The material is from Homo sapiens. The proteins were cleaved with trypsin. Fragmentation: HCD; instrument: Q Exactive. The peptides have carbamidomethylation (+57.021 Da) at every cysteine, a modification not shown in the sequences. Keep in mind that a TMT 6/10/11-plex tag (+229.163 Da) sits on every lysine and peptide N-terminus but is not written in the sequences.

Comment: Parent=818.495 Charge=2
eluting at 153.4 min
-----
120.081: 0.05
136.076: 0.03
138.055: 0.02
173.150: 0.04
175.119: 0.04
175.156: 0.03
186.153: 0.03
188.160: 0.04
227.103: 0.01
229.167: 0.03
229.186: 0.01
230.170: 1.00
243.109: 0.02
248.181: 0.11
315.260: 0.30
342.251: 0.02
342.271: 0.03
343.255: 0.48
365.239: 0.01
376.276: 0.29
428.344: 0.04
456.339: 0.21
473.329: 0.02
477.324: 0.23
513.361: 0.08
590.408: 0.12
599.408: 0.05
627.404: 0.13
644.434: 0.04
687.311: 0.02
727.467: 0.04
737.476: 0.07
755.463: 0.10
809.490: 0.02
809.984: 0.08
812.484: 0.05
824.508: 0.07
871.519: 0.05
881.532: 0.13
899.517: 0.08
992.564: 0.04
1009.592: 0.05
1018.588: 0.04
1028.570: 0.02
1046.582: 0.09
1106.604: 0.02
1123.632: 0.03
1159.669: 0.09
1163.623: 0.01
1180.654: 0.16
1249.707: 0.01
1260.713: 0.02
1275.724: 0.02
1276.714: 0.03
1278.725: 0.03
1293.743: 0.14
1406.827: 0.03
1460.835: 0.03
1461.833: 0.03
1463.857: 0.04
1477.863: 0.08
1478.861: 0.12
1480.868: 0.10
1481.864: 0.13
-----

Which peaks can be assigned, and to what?
120.081 imm F, 230.170 whole tag, 243.109 internal NQ, 315.260 a1, 343.255 b1, 376.276 y1, 428.344 a2, 456.339 b2, 477.324 y2, 513.361 b3, 590.408 y3, 599.408 a4, 627.404 b4, 727.467 a5, 737.476 y4, 755.463 b5, 809.490 precursor-H2O^2+, 809.984 precursor-NH3^2+, 812.484 b6, 824.508 y5, 871.519 a7, 881.532 y6, 899.517 b7, 992.564 y7-NH3, 1009.592 y7, 1018.588 a8, 1028.570 b8-H2O, 1046.582 b8, 1106.604 y8-NH3, 1123.632 y8, 1159.669 b9, 1163.623 y9-NH3, 1180.654 y9, 1260.713 b10, 1275.724 y10-H2O, 1276.714 y10-NH3, 1293.743 y10

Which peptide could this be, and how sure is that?
ILGNQGSFLTK
ID confidence: near certain, 99%

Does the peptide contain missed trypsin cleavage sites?
No.

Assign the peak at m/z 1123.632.
What appears at m/z 1123.632 is y8, namely the last 8 residues (NQGSFLTK), charge 1+.